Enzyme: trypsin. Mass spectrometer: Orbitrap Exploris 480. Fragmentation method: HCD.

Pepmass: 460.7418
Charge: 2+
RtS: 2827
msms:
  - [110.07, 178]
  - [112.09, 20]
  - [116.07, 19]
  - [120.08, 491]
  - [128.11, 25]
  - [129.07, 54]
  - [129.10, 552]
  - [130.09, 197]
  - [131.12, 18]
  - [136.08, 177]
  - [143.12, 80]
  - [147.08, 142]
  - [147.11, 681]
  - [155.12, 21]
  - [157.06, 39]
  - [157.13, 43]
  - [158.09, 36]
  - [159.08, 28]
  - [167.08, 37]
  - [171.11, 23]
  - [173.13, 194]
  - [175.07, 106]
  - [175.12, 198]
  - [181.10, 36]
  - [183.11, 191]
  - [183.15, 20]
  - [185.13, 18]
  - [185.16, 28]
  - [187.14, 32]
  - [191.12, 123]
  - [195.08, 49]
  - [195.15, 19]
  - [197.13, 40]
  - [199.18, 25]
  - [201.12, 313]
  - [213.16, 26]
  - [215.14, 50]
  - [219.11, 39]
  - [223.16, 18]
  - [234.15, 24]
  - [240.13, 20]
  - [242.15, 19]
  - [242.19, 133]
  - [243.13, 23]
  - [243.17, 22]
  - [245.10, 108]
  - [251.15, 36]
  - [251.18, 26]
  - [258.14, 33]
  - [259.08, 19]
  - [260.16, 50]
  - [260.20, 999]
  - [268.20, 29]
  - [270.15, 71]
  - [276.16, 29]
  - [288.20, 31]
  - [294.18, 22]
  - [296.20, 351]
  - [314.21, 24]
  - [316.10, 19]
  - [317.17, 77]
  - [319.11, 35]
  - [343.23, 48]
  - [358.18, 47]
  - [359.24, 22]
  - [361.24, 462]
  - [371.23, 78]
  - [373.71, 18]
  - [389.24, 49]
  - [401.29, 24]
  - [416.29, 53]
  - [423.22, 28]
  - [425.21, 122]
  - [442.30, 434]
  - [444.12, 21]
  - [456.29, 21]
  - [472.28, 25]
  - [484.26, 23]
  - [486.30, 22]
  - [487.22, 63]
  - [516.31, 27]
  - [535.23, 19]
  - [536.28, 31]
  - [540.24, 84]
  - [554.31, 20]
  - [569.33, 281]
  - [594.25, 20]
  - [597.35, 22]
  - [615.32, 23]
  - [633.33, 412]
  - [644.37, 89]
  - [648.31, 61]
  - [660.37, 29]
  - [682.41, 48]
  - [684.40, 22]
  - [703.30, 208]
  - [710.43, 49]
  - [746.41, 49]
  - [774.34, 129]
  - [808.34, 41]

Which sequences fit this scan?
1. SSLPM(+15.99)IEK (0.99)

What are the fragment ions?
y1 (147.11), y2 (276.16), y3 (389.24), y4 (536.28), y5 (633.33), y5(2+) (317.17), y6 (746.41), y6(2+) (373.71), b2 (175.07), y1-H2O (129.10), y1-NH3 (130.09), y2-H2O (258.14), y3-H2O (371.23), y4-CH4SO (472.28), y5-CH4SO (569.33), y5-H2O (615.32), y6-CH4SO (682.41), b2-H2O (157.06), b3-H2O (270.15), a2 (147.08), a3 (260.16), internal LPM(+15.99) (358.18), internal PM(+15.99)IE (487.22)

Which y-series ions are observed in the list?
y1, y2, y3, y4, y5 and y6.

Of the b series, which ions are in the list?
b2.